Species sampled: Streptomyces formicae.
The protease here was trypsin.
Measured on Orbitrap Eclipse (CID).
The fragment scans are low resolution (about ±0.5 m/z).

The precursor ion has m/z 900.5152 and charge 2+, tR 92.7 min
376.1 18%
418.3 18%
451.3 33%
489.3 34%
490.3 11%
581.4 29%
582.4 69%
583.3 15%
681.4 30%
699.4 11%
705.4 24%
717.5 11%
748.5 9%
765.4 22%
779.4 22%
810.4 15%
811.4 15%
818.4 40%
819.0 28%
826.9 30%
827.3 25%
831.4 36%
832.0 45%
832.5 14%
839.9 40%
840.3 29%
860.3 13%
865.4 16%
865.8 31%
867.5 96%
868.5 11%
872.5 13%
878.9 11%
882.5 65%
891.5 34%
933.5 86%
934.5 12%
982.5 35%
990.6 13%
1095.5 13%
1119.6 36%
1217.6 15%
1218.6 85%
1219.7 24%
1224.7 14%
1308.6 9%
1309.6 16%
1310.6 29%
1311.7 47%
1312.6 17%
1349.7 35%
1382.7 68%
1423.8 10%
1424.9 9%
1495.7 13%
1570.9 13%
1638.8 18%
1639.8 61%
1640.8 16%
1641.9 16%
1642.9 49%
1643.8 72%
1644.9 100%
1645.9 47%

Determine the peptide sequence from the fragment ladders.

The neutral mass is 1799.016 Da for the 2+ precursor at m/z 900.5152.

y series read C-terminus first; origin at water plus a proton (19.018):
y1 451.3: +432.3 = K(+304.21)
y2 582.4: +131.1 = M
y3 681.4: +99.0 = V
y4 867.5: +186.1 = W
y5 982.5: +115.0 = D
y6 1095.5: +113.0 = L/I
y7 1224.7: +129.2 = E
y9 1382.7: +158.0 = a gap that may be A + S, or G + T (this step gives no order)
Final y -> MH+: 417.3 = L/I with the terminal +304.21

The b ions, taken from the N-terminus, build up from a proton (1.007):
b1 418.3: +417.3 = L/I with the terminal +304.21
b? 705.4: +287.1 = a gap that may be M + R, or T + W (this step gives no order)
b? 818.4: +113.0 = L/I
b? 933.5: +115.1 = D
b? 1119.6: +186.1 = W
b? 1218.6: +99.0 = V
b? 1349.7: +131.1 = M
Step from the final b ion to the whole peptide (MH+ - H2O): 432.3 = K(+304.21)

What the steps support is (tmtpro)-L[gap 158.0]ELDWVMK(tmtpro); they leave the rest open. Read L as L or I.

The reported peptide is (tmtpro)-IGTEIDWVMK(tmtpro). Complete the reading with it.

Gap 158.0 -> GT (158.069)
Its calculated mass is 1799.015 Da, and the precursor gives 1799.016.

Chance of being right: 0.99
Fragment annotation:
- 451.3: y1
- 582.4: y2
- 681.4: y3
- 867.5: y4
- 982.5: y5
- 1095.5: y6
- 1224.7: y7
- 1382.7: y9
- 418.3: b1
- 705.4: b4
- 818.4: b5
- 933.5: b6
- 1119.6: b7
- 1218.6: b8
- 1349.7: b9
- 1308.6: y8-NH3
- 891.5: precursor-H2O++
- 583.3: y2 iso1
- 868.5: y4 iso1
- 934.5: b6 iso1
- 1219.7: b8 iso1